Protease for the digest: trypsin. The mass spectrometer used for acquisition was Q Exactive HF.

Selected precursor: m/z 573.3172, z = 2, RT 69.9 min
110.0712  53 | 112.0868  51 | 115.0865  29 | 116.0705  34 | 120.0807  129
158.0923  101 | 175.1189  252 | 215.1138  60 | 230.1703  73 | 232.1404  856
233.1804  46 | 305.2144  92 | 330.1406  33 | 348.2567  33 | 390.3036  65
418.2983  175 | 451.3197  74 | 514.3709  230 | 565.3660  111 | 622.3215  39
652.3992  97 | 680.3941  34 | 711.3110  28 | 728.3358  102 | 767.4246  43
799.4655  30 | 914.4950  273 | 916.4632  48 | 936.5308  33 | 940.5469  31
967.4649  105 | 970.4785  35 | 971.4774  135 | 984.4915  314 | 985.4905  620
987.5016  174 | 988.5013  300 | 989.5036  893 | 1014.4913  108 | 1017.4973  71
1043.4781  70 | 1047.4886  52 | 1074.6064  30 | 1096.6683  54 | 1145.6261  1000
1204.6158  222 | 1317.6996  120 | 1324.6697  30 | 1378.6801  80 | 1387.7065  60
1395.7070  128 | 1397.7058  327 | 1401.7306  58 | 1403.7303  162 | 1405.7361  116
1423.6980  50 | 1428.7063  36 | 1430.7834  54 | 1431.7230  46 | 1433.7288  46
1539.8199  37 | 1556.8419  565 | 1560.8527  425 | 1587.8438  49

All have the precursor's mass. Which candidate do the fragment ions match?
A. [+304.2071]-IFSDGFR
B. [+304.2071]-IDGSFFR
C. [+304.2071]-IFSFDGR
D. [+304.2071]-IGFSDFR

[+304.2071]-IFSFDGR, option C. b and y ion matches: 6 for A, 3 for B, 8 for C and 3 for D.

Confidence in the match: high
Annotated peaks: imm(R-NH3) 112.09, imm(F) 120.08, y1-NH3 158.09, y1 175.12, y2-NH3 215.11, y2 232.14, intact tag 305.21, y3-NH3 330.14, a1 390.30, b1 418.30, b2 565.37, b3 652.40, y6-NH3 711.31, y6 728.34, b4 799.47, b5 914.50, parent 1145.63